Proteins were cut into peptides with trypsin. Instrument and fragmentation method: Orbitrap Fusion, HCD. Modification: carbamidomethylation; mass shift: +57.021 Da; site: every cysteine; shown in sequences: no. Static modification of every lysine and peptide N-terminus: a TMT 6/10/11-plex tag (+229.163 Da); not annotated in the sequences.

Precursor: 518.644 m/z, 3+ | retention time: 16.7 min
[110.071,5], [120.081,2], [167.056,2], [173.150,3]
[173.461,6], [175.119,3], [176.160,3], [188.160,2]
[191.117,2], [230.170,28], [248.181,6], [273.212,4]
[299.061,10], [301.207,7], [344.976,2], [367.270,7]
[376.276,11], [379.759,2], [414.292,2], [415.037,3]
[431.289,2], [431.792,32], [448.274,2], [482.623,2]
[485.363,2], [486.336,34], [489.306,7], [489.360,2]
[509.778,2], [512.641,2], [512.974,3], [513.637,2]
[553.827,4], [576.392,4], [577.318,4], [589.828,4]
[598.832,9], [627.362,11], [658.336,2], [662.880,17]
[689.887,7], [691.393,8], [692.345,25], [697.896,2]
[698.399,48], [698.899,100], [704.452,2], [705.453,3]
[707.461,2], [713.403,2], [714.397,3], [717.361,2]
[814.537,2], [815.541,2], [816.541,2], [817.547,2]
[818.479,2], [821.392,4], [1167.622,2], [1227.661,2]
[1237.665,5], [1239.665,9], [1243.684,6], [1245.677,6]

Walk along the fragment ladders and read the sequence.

The precursor's neutral mass is 1552.910 Da, given m/z 518.644 and charge 3+.

Reading the b ions from the N-terminus, with a proton (1.007) as the start:
b1 301.207: +300.200 = A with the terminal +229.16
b2 448.274: +147.067 = F
b3 577.318: +129.044 = E
b4 692.345: +115.027 = D
b5 821.392: +129.047 = E
Mass difference, last b ion to MH+ minus H2O: 714.51 = maybe K(+229.16) + K(+229.16)

These steps get as far as AFEDE[gap 714.51], leaving the gaps open.

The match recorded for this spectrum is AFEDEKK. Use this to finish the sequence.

714.51 Da is K(+229.16)K(+229.16), whose residues add up to 714.516.
The whole peptide comes to 1552.907 Da, against 1552.910 measured.

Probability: 99%
Fragment assignments: 431.792 y3(2+), 230.170 cleaved tag, 692.345 b4, 376.276 y1, 627.362 y6(2+), 301.207 b1, 367.270 y2(2+), 489.306 y4(2+), 553.827 y5(2+), 577.318 b3, 273.212 a1, 589.828 b6(2+), 821.392 b5, 512.974 precursor-18(3+) iso1, 448.274 b2, 120.081 imm. F, 512.641 precursor-18(3+)